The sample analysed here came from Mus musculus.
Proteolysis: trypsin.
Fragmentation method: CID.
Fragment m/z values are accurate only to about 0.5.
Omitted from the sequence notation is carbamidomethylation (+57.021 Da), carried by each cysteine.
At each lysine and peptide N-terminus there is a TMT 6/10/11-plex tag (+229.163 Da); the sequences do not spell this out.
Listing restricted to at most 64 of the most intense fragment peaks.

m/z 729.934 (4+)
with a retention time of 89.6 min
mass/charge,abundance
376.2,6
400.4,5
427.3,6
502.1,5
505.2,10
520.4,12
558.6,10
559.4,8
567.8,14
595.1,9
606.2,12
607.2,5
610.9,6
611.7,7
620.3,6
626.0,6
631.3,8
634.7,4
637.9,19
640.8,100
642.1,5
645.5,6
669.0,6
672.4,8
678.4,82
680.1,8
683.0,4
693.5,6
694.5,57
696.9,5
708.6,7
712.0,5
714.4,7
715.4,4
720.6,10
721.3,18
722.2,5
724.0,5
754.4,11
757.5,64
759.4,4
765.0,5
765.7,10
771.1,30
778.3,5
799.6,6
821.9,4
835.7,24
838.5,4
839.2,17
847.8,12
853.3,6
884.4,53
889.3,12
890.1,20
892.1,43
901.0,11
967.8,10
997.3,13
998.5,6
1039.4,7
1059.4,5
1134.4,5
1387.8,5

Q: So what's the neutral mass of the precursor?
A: Evaluating 4 × (m/z − 1.00728) gives 2915.707 Da.

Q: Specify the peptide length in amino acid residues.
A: Residues: 20.

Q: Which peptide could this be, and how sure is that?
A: KLVGFISAIPANIHIYDTEK (confident)

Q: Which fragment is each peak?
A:
- 640.8: b14+++
- 678.4: b15+++
- 694.5: b9++
- 884.4: y5
- 892.1: b13++
- 771.1: b17+++
- 835.7: b12++
- 637.9: b8++
- 721.3: y4
- 567.8: y7++
- 997.3: y6
- 847.8: b19+++
- 606.2: y3
- 901.0: y14++
- 558.6: b6++ or y7-H2O++
- 505.2: y2
- 765.7: y11++
- 672.4: a2
- 376.2: y1
- 799.6: b3
- 722.2: y4 isotope
- 778.3: b11++
- 1387.8: b9
- 607.2: y3 isotope
- 1134.4: y7
- 400.4: b3++
- 1059.4: y17++
- 838.5: b4-H2O
- 821.9: y12++

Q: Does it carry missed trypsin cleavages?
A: Missed sites: 1, after K1.

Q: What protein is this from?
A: Glycylpeptide N-tetradecanoyltransferase 1 (Nmt1, O70310), residues 221 to 240.

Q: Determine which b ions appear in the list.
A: b3, b8, b9, b11, b12, b13, b14, b15, b17 and b19.

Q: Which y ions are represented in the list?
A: y1, y2, y3, y4, y5, y6, y7, y11, y12, y14 and y17.